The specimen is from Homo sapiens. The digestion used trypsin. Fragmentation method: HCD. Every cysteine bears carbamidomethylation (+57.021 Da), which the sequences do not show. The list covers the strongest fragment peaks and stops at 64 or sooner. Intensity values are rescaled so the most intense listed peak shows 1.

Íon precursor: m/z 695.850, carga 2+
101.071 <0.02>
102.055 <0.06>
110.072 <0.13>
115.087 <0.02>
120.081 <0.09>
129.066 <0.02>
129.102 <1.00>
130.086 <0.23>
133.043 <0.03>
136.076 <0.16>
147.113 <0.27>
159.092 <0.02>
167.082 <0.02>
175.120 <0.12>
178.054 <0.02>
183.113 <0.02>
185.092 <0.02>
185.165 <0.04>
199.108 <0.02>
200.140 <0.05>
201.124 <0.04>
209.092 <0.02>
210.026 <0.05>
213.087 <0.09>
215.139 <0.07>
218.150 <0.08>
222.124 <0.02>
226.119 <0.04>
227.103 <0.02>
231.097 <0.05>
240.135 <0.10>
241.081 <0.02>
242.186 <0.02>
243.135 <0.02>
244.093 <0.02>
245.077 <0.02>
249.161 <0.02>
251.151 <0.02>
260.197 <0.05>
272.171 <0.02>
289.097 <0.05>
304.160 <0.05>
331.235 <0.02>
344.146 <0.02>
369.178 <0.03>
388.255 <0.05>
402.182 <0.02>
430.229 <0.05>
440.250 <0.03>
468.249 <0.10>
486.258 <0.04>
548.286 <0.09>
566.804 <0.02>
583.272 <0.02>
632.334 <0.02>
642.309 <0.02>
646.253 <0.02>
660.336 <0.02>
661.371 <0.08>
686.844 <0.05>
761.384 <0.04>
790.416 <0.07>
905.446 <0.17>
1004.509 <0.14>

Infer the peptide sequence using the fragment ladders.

With m/z 695.850 and charge 2+, the precursor has a neutral mass of 1389.685 Da.

y series, C-terminal end first, starting from the mass of water plus a proton (19.018):
y1 147.113: +128.095 = K
y2 260.197: +113.084 = L/I
y3 331.235: +71.038 = A
y4 388.255: +57.020 = G
y5 548.286: +160.031 = C(+57.02)
y6 661.371: +113.085 = L/I
y7 790.416: +129.045 = E
y8 905.446: +115.030 = D
y9 1004.509: +99.063 = V
From the last y ion to the whole peptide (MH+): 386.18 = residues not identified by this step

Together the steps give {386.18}VDELCGALK, with each open stretch written as its mass. Read L as L or I.

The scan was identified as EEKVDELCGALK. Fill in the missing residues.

- EEK: calculated 386.180, observed 386.18
Whole peptide: calculated 1389.681 Da, measured 1389.685.

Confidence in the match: confident
Fragment ions:
a1+: 102.055
y1-H2O+: 129.102
y1-NH3+: 130.086
immonium C(cam): 133.043
y1+: 147.113
a2+: 231.097
b2-H2O+: 241.081
y2-H2O+: 242.186
y2+: 260.197
int(CGA): 289.097
y3+: 331.235
int(VDE): 344.146
b3-H2O+: 369.178
y4+: 388.255
int(LCGA): 402.182
b4-H2O+: 468.249
b4+: 486.258
y5+: 548.286
y10++: 566.804
b5-H2O+: 583.272
y6+: 661.371
p-H2O++: 686.844
y7+: 790.416
y8+: 905.446
y9+: 1004.509